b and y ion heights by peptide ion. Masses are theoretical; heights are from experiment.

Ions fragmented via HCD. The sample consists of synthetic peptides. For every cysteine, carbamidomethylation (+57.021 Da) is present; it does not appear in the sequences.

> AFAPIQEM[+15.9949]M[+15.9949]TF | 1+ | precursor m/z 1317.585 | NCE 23
500.287 | 1% [b5]
561.205 | 8% [y4]
628.345 | 7% [b6]
690.247 | 8% [y5]
757.388 | 16% [b7]
818.306 | 25% [y6]
904.423 | 13% [b8]
931.390 | 2% [y7]
1028.443 | 100% [y8]
1051.459 | 18% [b9]
1099.480 | 35% [y9]
1152.506 | 24% [b10]

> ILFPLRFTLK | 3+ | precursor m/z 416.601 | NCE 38
147.113 | 40% [y1]
227.175 | 14% [b2]
260.197 | 11% [y2]
361.245 | 3% [y3]
389.253 | 1% [y6^2]
437.779 | 47% [y7^2]
508.313 | 5% [y4]
511.313 | 6% [y8^2]
664.414 | 10% [y5]
777.498 | 27% [y6]
874.551 | 100% [y7]
1021.619 | 5% [y8]

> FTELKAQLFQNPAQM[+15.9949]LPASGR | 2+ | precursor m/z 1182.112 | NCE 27
175.119 | 2% [y1]
232.140 | 11% [y2]
319.172 | 16% [y3]
378.166 | 16% [b3]
390.210 | 4% [y4]
487.262 | 100% [y5]
491.250 | 27% [b4]
600.346 | 22% [y6]
619.345 | 11% [b5]
690.382 | 40% [b6]
747.382 | 13% [y7]
818.441 | 31% [b7]
875.440 | 18% [y8]
931.525 | 44% [b8]
936.991 | 18% [y17^2]
993.533 | 29% [y18^2]
1043.530 | 82% [y10]
1058.054 | 11% [y19^2]
1078.593 | 27% [b9]
1157.573 | 51% [y11]
1206.652 | 24% [b10]
1285.632 | 27% [y12]
1320.695 | 36% [b11]
1432.700 | 33% [y13]
1545.784 | 9% [y14]
1673.843 | 4% [y15]
1744.880 | 4% [y16]
1876.963 | 4% [b16]

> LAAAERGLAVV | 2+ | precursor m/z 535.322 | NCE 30
118.086 | 23% [y1]
185.128 | 39% [b2]
217.155 | 23% [y2]
256.166 | 14% [b3]
288.192 | 2% [y3]
327.203 | 3% [b4]
335.188 | 2% [b7^2]
391.730 | 8% [b8^2]
427.248 | 9% [b9^2]
612.346 | 2% [b6]
614.398 | 4% [y6]
669.368 | 19% [b7]
743.441 | 12% [y7]
782.452 | 20% [b8]
814.478 | 25% [y8]
853.489 | 100% [b9]
885.515 | 76% [y9]
952.557 | 32% [b10]

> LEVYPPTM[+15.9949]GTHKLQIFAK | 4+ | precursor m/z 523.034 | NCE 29
147.113 | 4% [y1]
183.113 | 1% [y3^2]
218.150 | 2% [y2]
243.134 | 40% [b2]
342.202 | 11% [b3]
365.218 | 2% [y3]
424.274 | 2% [y7^2]
492.803 | 2% [y8^2]
496.606 | 5% [y13^3]
505.266 | 4% [b4]
528.957 | 100% [y14^3]
571.838 | 3% [y10^2]
583.312 | 10% [y15^3]
602.318 | 2% [b5]
606.361 | 1% [y5]
645.355 | 6% [y11^2]
695.879 | 4% [y12^2]
719.445 | 3% [y6]
744.406 | 24% [y13^2]
792.932 | 41% [y14^2]
874.464 | 3% [y15^2]

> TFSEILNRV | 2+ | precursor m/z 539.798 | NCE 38
118.086 | 2% [y1]
249.123 | 18% [b2]
274.187 | 3% [y2]
336.155 | 2% [b3]
388.230 | 12% [y3]
465.198 | 2% [b4]
501.314 | 28% [y4]
614.398 | 33% [y5]
743.441 | 20% [y6]
830.473 | 100% [y7]
977.541 | 3% [y8]

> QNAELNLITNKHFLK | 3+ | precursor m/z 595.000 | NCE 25
147.113 | 11% [y1]
243.109 | 11% [b2]
260.197 | 4% [y2]
407.265 | 4% [y3]
444.259 | 14% [y7^2]
500.801 | 14% [y8^2]
544.324 | 11% [y4]
557.343 | 18% [y9^2]
614.364 | 54% [y10^2]
670.315 | 4% [b6]
670.906 | 100% [y11^2]
735.427 | 57% [y12^2]
770.946 | 64% [y13^2]
786.462 | 7% [y6]
818.944 | 4% [b14^2]
827.967 | 18% [y14^2]
887.510 | 29% [y7]
1000.594 | 7% [y8]

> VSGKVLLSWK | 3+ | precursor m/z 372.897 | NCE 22
147.113 | 3% [y1]
187.108 | 3% [b2]
333.192 | 2% [y2]
372.224 | 5% [b4]
373.234 | 5% [y6^2]
420.224 | 7% [y3]
437.281 | 4% [y7^2]
465.792 | 15% [y8^2]
471.293 | 1% [b5]
509.308 | 100% [y9^2]
533.308 | 7% [y4]
584.377 | 2% [b6]
646.392 | 7% [y5]
745.461 | 9% [y6]

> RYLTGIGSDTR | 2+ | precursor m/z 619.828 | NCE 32
175.119 | 4% [y1]
276.167 | 100% [y2]
704.409 | 1% [b6]
919.484 | 3% [y9]
963.489 | 61% [b9]
1082.548 | 4% [y10]

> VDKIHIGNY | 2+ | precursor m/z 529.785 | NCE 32
182.081 | 92% [y1]
215.103 | 36% [b2]
296.124 | 29% [y2]
343.198 | 9% [b3]
353.146 | 19% [y3]
382.227 | 8% [b7^2]
422.737 | 29% [y7^2]
439.248 | 31% [b8^2]
456.282 | 26% [b4]
466.230 | 23% [y4]
480.251 | 39% [y8^2]
593.341 | 59% [b5]
603.289 | 63% [y5]
706.425 | 38% [b6]
716.373 | 39% [y6]
763.446 | 16% [b7]
844.468 | 58% [y7]
877.489 | 27% [b8]
959.495 | 100% [y8]

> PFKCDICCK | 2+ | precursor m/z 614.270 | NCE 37
147.113 | 22% [y1]
245.128 | 31% [b2]
307.143 | 79% [y2]
324.644 | 3% [b5^2]
373.223 | 9% [b3]
467.174 | 92% [y3]
492.209 | 23% [y7^2]
533.254 | 8% [b4]
565.743 | 9% [y8^2]
580.258 | 45% [y4]
648.281 | 14% [b5]
695.285 | 40% [y5]
761.365 | 8% [b6]
855.316 | 100% [y6]
983.411 | 51% [y7]
1130.479 | 26% [y8]

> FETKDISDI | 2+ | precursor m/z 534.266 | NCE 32
132.102 | 100% [y1]
247.129 | 70% [y2]
277.118 | 79% [b2]
311.148 | 1% [b5^2]
334.161 | 10% [y3]
378.166 | 13% [b3]
411.206 | 2% [b7^2]
447.245 | 3% [y4]
468.719 | 6% [b8^2]
506.261 | 6% [b4]
562.272 | 2% [y5]
621.288 | 51% [b5]
690.367 | 17% [y6]
734.372 | 29% [b6]
791.415 | 91% [y7]
821.404 | 15% [b7]
920.457 | 23% [y8]
936.431 | 46% [b8]

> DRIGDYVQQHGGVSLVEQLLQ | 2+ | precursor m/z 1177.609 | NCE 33
147.076 | 26% [y1]
260.160 | 13% [y2]
501.303 | 5% [y4]
557.268 | 31% [b5]
663.813 | 19% [b12^2]
713.347 | 31% [b13^2]
756.863 | 33% [b14^2]
813.405 | 43% [b15^2]
819.400 | 11% [b7]
862.939 | 46% [b16^2]
927.461 | 66% [b17^2]
947.458 | 12% [b8]
991.490 | 100% [b18^2]
1048.032 | 40% [b19^2]
1075.517 | 18% [b9]
1104.574 | 20% [b20^2]
1212.576 | 15% [b10]